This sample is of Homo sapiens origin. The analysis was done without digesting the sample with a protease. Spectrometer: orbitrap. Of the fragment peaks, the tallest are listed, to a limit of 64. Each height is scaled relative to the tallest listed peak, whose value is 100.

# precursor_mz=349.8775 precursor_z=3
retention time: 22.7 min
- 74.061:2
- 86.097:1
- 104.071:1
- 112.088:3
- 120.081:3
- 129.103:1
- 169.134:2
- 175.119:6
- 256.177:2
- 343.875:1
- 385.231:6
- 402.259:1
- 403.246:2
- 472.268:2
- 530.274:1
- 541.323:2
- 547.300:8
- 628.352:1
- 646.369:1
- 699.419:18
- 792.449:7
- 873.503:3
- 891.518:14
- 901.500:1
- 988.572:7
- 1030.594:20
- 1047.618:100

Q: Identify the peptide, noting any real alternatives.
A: RVFSGVARR
Probability: 0.99

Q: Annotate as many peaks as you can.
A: R-NH3 immonium at 112.09, F immonium at 120.08, y1 at 175.12, b2 at 256.18, prec-H2O+++ at 343.88, b3-H2O at 385.23, y3 at 402.26, b3 at 403.25, b4-H2O at 472.27, b5-NH3 at 530.27, y5-NH3 at 541.32, b5 at 547.30, b6-H2O at 628.35, b6 at 646.37, y7 at 792.45, b8 at 873.50, y8 at 891.52, prec at 1047.62

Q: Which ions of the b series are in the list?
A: b2, b3, b5, b6 and b8.

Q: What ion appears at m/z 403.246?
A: Identity of m/z 403.246: b3 - the first 3 residues (RVF), charge 1+.

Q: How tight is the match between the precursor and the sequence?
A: Against the calculated m/z of 349.8772, the error is +0.9 ppm.